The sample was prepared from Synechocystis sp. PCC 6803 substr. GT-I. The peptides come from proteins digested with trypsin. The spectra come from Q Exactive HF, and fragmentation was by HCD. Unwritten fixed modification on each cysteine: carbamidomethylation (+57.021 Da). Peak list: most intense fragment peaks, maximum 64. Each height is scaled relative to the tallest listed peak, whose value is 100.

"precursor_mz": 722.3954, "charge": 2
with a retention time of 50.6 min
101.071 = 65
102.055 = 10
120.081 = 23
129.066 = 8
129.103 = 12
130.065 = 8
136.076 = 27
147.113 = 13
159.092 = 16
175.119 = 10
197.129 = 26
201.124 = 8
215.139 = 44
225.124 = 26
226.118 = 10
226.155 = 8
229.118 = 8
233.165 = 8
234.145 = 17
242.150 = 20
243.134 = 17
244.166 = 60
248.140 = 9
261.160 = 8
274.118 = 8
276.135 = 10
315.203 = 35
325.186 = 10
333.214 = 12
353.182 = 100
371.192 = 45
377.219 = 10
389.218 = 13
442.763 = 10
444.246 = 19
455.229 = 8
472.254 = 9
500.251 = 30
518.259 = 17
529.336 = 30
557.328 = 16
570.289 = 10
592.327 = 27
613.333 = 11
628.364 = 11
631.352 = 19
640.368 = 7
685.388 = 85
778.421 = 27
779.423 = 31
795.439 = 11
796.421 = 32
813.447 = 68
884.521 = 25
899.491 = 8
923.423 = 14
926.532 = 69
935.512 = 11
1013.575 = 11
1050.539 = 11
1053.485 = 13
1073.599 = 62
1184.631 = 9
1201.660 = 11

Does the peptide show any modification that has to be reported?
No, none to report.

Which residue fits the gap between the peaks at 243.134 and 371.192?
Between the peaks lies a gap of 128.058, matching glutamine (Q), for which the residue mass is 128.059.

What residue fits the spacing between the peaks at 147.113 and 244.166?
Gap of 97.053 observed, consistent with residue mass 97.053 for proline (P).

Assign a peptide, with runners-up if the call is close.
* ELQFLQGAIEAPK | 0.99

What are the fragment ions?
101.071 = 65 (Q immonium)
102.055 = 10 (a1)
120.081 = 23 (F immonium)
129.066 = 8 (internal GA)
129.103 = 12 (y1-H2O)
130.065 = 8 (n/a)
136.076 = 27 (n/a)
147.113 = 13 (y1)
159.092 = 16 (n/a)
175.119 = 10 (n/a)
197.129 = 26 (n/a)
201.124 = 8 (n/a)
215.139 = 44 (a2)
225.124 = 26 (b2-H2O)
226.118 = 10 (n/a)
226.155 = 8 (y2-H2O)
229.118 = 8 (n/a)
233.165 = 8 (internal FL-CO)
234.145 = 17 (n/a)
242.150 = 20 (internal LQ)
243.134 = 17 (b2)
244.166 = 60 (y2)
248.140 = 9 (internal QF-CO)
261.160 = 8 (internal FL)
274.118 = 8 (n/a)
276.135 = 10 (internal QF)
315.203 = 35 (y3)
325.186 = 10 (n/a)
333.214 = 12 (n/a)
353.182 = 100 (b3-H2O)
371.192 = 45 (b3)
377.219 = 10 (n/a)
389.218 = 13 (internal LQF)
442.763 = 10 (n/a)
444.246 = 19 (y4)
455.229 = 8 (n/a)
472.254 = 9 (n/a)
500.251 = 30 (b4-H2O)
518.259 = 17 (b4)
529.336 = 30 (n/a)
557.328 = 16 (y5)
570.289 = 10 (n/a)
592.327 = 27 (y11-H2O^2)
613.333 = 11 (b5-H2O)
628.364 = 11 (y6)
631.352 = 19 (b5)
640.368 = 7 (n/a)
685.388 = 85 (y7)
778.421 = 27 (n/a)
779.423 = 31 (n/a)
795.439 = 11 (y8-H2O)
796.421 = 32 (y8-NH3)
813.447 = 68 (y8)
884.521 = 25 (n/a)
899.491 = 8 (n/a)
923.423 = 14 (n/a)
926.532 = 69 (y9)
935.512 = 11 (n/a)
1013.575 = 11 (n/a)
1050.539 = 11 (n/a)
1053.485 = 13 (n/a)
1073.599 = 62 (y10)
1184.631 = 9 (y11-NH3)
1201.660 = 11 (y11)

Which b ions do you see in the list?
b2, b3, b4 and b5.